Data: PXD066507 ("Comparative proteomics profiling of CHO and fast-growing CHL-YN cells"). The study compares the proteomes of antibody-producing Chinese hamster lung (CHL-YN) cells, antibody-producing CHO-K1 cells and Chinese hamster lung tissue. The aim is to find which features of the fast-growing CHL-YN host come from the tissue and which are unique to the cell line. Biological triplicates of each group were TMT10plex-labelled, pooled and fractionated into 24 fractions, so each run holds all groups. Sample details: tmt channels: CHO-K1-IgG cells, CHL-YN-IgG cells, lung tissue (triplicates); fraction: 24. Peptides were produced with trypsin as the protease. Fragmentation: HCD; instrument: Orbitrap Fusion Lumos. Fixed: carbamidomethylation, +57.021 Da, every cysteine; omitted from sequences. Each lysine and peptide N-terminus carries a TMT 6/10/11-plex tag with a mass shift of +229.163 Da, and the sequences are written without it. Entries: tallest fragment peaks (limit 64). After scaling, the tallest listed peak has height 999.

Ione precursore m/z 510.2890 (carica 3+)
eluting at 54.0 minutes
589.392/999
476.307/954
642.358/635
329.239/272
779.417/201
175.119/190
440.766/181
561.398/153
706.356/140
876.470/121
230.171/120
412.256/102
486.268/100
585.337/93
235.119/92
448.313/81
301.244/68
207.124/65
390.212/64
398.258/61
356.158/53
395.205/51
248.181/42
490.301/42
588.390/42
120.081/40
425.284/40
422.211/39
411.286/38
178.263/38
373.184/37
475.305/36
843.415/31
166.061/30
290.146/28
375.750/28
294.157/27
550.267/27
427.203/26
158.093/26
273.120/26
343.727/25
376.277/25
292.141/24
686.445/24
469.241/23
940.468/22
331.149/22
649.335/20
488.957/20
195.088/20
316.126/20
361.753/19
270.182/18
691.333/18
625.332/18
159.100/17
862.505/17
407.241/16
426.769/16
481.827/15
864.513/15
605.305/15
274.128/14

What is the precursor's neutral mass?
1527.845 Da, from (m/z − 1.00728) × 3.

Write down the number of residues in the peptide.
A total of 11 residues.

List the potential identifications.
VFIPHGVIM[Oxidation]DR, probability 0.99

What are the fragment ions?
mz,ion
120.081,imm(F)
158.093,y1-NH3
175.119,y1
195.088,int. HG
207.124,int. PH-CO
230.171,whole tag
235.119,int. PH
270.182,int. GVI
273.120,y2-NH3
290.146,y2
292.141,int. PHG
294.157,int. HGV
301.244,a1
329.239,b1
373.184,y3-CH4SO
390.212,y7-CH4SO²⁺
407.241,int. HGVI
412.256,b5²⁺
422.211,y7²⁺
440.766,b6²⁺
448.313,a2
476.307,b2
486.268,y4-CH4SO
488.957,p-CH4SO³⁺
490.301,b7²⁺
550.267,y4
561.398,a3
585.337,y5-CH4SO
589.392,b3
642.358,y6-CH4SO
649.335,y5
686.445,b4
706.356,y6
779.417,y7-CH4SO
843.415,y7
876.470,y8-CH4SO
940.468,y8

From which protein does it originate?
Hypoxanthine-guanine phosphoribosyltransferase (HPRT1, P00494), residues 35 to 45.

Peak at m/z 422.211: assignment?
Ion: y7²⁺. m/z: 422.211. Corresponds to the last 7 residues (HGVIMDR), charge 2+.